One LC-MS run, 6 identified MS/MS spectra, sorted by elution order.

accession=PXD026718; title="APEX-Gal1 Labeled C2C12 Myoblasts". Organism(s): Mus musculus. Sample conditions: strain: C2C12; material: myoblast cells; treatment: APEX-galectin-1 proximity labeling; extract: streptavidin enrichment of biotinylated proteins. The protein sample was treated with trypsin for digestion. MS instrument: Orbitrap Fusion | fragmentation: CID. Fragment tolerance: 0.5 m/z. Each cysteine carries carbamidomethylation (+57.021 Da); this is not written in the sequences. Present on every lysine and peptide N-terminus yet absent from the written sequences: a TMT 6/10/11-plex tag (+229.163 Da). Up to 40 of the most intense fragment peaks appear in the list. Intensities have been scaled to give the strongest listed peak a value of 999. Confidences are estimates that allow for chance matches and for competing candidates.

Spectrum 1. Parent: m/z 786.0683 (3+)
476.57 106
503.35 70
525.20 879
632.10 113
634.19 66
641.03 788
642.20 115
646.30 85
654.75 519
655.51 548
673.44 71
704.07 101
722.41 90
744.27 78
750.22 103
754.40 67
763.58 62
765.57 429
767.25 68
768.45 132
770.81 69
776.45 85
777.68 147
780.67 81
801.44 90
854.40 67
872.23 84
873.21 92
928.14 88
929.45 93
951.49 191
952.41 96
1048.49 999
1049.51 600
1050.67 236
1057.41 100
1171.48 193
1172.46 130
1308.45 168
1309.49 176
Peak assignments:
y6+	634.19
y9+	951.49
y10+	1048.49
y10++	525.20
b3+	503.35
b5+	673.44
b7+	801.44
b8+	872.23
b9+	929.45
b10+	1057.41
b12+	1171.48
b13+	1308.45
b13++	654.75
y14+++ or y9++	476.57
b13-NH3++ or b13-H2O++	646.30
y9+ isotope	952.41
y10+ isotope	1049.51
b12+ isotope	1172.46
ID: GSELGGAAGQGGHPPGYTSLASR
Confidence: 99%

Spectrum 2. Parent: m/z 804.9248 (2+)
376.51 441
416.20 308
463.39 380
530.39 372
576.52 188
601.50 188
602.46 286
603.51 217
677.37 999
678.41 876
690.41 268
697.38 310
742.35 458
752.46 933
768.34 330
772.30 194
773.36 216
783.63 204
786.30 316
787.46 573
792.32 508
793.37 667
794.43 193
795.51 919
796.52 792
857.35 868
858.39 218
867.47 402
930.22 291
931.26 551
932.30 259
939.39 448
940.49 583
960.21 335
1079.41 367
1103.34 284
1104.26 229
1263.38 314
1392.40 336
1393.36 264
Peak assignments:
y5+	752.46
y6+	867.47
y8+	1079.41
b1+	416.20
b2+	530.39
b4+	742.35
b5+	857.35
b5+ isotope	858.39
ID: WNPDDYGGVK
Confidence: 98%

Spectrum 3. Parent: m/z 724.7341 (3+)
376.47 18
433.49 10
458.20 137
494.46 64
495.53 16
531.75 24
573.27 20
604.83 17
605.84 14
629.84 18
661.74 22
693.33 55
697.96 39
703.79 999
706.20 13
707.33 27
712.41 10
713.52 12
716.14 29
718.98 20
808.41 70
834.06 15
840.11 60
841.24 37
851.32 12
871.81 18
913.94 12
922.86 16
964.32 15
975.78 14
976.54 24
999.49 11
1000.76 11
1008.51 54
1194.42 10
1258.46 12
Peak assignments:
y4+	494.46
b4++	458.20
b7++	661.74
b11++	840.11
precursor-H2O+++	718.98
y4+ isotope	495.53
ID: VIKDFM[+15.9949]IQGGDFTAR
Confidence: 99%

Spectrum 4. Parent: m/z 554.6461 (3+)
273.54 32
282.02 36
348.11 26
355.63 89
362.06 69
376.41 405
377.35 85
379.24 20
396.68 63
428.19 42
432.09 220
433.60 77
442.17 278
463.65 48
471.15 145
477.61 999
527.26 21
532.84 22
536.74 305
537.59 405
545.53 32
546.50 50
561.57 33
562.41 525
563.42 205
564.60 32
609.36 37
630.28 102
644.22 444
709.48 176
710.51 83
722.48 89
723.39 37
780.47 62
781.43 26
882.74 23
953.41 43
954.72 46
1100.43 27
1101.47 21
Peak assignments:
y1+	376.41
y2+	562.41
y3+	709.48
y3++	355.63
y4+	780.47
y5++	471.15
y6++	527.26
b3+	609.36
b4+	722.48
b4++	362.06
b5++	442.17
b6+	953.41
b6++	477.61
b8++	644.22
y1+ isotope	377.35
y2+ isotope	563.42
y3+ isotope	710.51
b4+ isotope	723.39
y4+ isotope	781.43
ID: HELICAFWK
Confidence: 99%

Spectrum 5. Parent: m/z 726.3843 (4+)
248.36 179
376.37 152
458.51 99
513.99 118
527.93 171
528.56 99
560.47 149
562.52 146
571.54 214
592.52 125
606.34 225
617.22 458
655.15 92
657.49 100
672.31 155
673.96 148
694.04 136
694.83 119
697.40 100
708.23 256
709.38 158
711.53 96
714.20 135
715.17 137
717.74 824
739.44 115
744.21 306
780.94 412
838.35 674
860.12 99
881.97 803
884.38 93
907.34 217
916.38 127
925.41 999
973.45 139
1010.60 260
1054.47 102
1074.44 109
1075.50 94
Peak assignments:
y4+	458.51
y11++	560.47
y16++	838.35
y18++	925.41
b6+	884.38
b8+	1054.47
y7-H2O+	739.44
y18+++ or y12++	617.22
ID: VSFSYAGLSSDDPDLGPAHVVTVIAR
Confidence: 90%

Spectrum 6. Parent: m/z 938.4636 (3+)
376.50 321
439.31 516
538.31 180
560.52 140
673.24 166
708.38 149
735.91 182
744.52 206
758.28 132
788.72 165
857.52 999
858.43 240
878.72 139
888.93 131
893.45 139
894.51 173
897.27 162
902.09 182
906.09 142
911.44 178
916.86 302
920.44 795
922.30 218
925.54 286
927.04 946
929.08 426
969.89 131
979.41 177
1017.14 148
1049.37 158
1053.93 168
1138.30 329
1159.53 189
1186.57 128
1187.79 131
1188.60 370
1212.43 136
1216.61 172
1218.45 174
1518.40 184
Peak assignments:
y3+	439.31
y4+	538.31
y6+	708.38
y7+	894.51
y17++	979.41
b4+	673.24
b5+	744.52
b6+	857.52
b9+	1216.61
b17++	1053.93
b19++	1138.30
b3+ or y9-H2O++	560.52
b6+ isotope	858.43
ID: SDQIALPDFNAGAM[+15.9949]ENWGLVTYR
Confidence: 90%